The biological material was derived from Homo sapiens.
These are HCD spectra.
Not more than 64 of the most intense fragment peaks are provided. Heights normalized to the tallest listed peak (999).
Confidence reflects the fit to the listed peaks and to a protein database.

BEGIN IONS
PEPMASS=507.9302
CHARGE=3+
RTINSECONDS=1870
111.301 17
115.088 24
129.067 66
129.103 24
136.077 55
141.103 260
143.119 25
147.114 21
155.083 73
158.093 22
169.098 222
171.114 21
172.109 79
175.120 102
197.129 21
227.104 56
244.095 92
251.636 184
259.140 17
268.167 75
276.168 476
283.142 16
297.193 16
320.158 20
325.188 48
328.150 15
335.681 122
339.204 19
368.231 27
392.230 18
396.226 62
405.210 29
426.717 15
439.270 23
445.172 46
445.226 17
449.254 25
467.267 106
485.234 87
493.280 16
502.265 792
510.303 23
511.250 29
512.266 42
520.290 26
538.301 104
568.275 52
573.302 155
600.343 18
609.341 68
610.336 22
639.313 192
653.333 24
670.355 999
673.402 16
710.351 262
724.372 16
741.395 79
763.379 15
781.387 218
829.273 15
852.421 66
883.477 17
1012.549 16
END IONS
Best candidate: AGDPGLGAAAAPAPETR
Conf.: confident
Chemical formula: C64H104N20O23
Precursor error: +6.9 ppm
Bond coverage: 13 of 16
Protein match: Ras-related protein Rab-32 (RAB32, Q13637)
Position in protein: 6-22
Protein's organism: Homo sapiens
Precursor neutral mass: 1520.769 Da
Stretches of unproven order: A1-G2, P4-L6
Peak labels: 129.067 [b(2)+], 141.103 [int(AP-CO)], 143.119 [int(GL-CO)], 155.083 [int(PG)], 158.093 [y(1)-NH3+], 169.098 [int(AP)], 171.114 [int(GL)], 175.120 [y(1)+], 227.104 [int(PE)], 244.095 [b(3)+], 251.636 [y(4)++], 259.140 [y(2)-NH3+], 268.167 [int(PGL)], 276.168 [y(2)+], 325.188 [int(PGLG)], 328.150 [int(PET)], 335.681 [y(6)++], 396.226 [int(PGLGA)], 405.210 [y(3)+], 467.267 [int(PGLGAA)], 485.234 [y(4)-NH3+], 502.265 [y(4)+], 511.250 [b(6)+], 568.275 [b(7)+], 573.302 [y(5)+], 639.313 [b(8)+], 653.333 [y(6)-NH3+], 670.355 [y(6)+], 710.351 [b(9)+], 724.372 [y(7)-NH3+], 741.395 [y(7)+], 763.379 [b(10)-H2O+], 781.387 [b(10)+], 852.421 [b(11)+]